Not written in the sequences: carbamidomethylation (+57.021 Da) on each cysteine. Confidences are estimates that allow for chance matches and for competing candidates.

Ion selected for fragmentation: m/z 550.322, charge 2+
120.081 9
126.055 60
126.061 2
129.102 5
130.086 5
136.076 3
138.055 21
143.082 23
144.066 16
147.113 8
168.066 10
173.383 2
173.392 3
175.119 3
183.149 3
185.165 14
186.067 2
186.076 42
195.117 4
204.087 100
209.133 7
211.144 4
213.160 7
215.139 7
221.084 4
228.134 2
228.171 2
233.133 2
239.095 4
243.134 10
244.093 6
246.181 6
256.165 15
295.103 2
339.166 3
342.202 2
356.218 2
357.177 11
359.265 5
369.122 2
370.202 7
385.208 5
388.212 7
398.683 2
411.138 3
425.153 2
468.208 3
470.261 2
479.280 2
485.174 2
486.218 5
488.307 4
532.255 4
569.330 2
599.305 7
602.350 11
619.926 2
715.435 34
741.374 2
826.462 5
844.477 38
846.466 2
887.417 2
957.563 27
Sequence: [+43.0058]-VLELNELVK
Assignment confidence: 80%
Next best: another sequence or form 20%
Precursor neutral mass: 1098.629 Da
Matched peaks: 129.102 [y1-H2O], 130.086 [y1-NH3], 143.082 [b1], 147.113 [y1], 228.171 [a2], 246.181 [y2], 256.165 [b2], 339.166 [int ELN-H2O], 342.202 [int ELV], 356.218 [int LEL], 357.177 [int ELN], 359.265 [y3], 385.208 [b3], 470.261 [int LELN], 479.280 [y8(2+)], 486.218 [int ELNE], 488.307 [y4], 602.350 [y5], 715.435 [y6], 741.374 [b6], 826.462 [y7-H2O], 844.477 [y7], 957.563 [y8]

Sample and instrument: Label-free metaproteomics of stool microbes from healthy volunteers and ulcerative colitis patients, run in parallel with 16S rRNA sequencing, to find proteins differing between the groups. A subset of samples was also enriched with a biotinylated fluorophosphonate probe to profile active serine hydrolases. Conditions of this sample: organism: human gut microbiota; material: fecal microbes (stool). Peptides were produced with trypsin as the protease. Setup: Orbitrap Fusion, HCD.